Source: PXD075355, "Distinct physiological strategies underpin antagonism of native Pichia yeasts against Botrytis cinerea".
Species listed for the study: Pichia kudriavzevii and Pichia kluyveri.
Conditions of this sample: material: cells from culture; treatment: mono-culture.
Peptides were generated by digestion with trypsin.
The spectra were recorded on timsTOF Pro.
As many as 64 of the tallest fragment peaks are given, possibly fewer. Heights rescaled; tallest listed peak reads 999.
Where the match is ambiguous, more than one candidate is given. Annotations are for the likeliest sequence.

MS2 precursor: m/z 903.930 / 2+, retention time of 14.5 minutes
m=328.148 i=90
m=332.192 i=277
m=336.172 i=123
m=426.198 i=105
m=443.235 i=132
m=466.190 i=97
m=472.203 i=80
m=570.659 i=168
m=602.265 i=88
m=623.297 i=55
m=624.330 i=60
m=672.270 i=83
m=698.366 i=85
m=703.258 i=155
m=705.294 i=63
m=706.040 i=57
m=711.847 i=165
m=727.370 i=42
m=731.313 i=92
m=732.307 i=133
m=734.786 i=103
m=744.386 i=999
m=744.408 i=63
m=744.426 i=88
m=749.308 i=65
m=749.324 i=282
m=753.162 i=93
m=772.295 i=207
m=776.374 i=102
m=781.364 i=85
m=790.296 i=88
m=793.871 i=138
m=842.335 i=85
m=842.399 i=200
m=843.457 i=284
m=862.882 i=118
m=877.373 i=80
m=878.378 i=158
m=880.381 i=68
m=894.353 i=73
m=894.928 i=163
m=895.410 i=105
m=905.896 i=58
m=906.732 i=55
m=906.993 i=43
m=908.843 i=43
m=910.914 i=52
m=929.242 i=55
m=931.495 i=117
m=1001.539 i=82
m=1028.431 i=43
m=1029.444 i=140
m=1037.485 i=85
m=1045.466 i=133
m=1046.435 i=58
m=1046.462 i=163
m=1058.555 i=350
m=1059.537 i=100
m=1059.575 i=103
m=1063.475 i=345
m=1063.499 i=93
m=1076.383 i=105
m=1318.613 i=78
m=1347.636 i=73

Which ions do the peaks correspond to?
332.192: y3, 744.386: y7, 843.457: y8, 1001.539: y10, 1058.555: y11, 711.847: y14^2+, 328.148: b3, 472.203: b5, 749.308: b7, 877.373: b9, 1063.475: b11, 727.370: y7-17, 1318.613: y13-17, 731.313: b7-18, 1045.466: b11-18, 1046.435: b11-17, 894.928: precursor-18^2+, 895.410: precursor-17^2+, 1046.462: b11-18 M+1

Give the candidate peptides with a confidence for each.
PTEGSNYGASVPSVENAK
Match confidence: 99%

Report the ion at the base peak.
Peak m/z 744.386 -> y7: the last 7 residues (PSVENAK), charge 1+.

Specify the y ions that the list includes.
y3, y7, y8, y10, y11 and y14.

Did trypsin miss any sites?
No missed sites.